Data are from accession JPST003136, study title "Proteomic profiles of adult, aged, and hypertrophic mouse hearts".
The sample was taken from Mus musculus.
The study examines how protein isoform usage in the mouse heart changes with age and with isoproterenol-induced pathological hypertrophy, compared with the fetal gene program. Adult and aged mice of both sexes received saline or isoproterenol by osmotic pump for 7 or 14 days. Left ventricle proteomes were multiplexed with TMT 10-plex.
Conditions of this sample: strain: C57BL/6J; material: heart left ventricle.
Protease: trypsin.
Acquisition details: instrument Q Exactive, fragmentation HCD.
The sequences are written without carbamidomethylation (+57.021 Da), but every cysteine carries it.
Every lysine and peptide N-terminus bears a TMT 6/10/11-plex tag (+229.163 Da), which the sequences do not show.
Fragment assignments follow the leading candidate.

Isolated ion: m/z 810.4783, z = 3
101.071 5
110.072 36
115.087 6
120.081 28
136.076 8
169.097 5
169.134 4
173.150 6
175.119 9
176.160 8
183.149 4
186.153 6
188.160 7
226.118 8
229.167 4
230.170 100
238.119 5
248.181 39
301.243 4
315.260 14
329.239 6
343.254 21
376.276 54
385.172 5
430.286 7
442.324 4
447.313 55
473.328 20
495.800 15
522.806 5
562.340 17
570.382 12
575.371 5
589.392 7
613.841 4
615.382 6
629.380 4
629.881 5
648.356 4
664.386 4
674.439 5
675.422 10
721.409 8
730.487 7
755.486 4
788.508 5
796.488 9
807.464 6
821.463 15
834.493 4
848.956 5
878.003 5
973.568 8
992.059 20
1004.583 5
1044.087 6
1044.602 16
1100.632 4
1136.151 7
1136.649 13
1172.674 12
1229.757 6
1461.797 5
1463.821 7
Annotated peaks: [(376.276, "y1"), (447.313, "y2"), (562.340, "y3"), (675.422, "y4"), (788.508, "y5"), (1004.583, "y7"), (1172.674, "y9"), (1044.087, "y18 2+"), (343.254, "b1"), (430.286, "b2"), (664.386, "b4"), (721.409, "b5"), (834.493, "b6"), (495.800, "b7 2+"), (629.380, "b10 2+"), (821.463, "b14 2+"), (878.003, "b15 2+"), (992.059, "b17 2+"), (973.568, "b7-NH3"), (1044.602, "b8-NH3"), (522.806, "b8-NH3 2+"), (315.260, "a1"), (169.097, "int(AP)"), (385.172, "int(PASE)"), (120.081, "imm. F"), (230.170, "cleaved tag"), (629.881, "b10 2+ 13C")]
Leading candidate: LSFSGLRAPVPASELLDAK (99%)
Modifications: only the fixed ones
Theoretical neutral mass: 2428.4095 Da
Error: +1.5 ppm
Protein's organism: Mus musculus
Stretches of unproven order: F3-S4, A8-V10, P11-A12, S13-E14